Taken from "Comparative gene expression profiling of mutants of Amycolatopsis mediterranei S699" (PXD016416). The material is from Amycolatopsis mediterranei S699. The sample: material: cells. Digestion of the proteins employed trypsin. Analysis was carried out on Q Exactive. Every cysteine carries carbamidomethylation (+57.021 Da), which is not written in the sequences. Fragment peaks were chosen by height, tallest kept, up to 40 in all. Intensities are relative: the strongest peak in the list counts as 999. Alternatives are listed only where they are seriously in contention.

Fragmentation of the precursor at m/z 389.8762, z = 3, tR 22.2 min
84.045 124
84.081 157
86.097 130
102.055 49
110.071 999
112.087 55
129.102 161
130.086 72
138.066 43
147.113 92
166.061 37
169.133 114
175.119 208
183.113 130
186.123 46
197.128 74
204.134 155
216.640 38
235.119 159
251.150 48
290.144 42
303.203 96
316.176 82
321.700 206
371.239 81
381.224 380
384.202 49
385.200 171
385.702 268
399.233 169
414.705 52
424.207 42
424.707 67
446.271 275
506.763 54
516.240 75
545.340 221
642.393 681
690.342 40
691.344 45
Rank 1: QVIHGQSDVGK
Estimated probability: 80%
Also possible: RIEPRPEDR (prob. 15%)
More than one sequence is compatible with the scan.
Observed mass: 1166.607 Da
Fragment matches, assuming the first:
immonium Q-NH3 84.045
immonium K-NH3 84.081
immonium L/I 86.097
immonium H 110.071
y1-H2O 129.102
y1-NH3 130.086
y1 147.113
y2-H2O 186.123
y2 204.134
y3 303.203
precursor-NH3+++ 384.202
b8-H2O++ 424.207
y7 690.342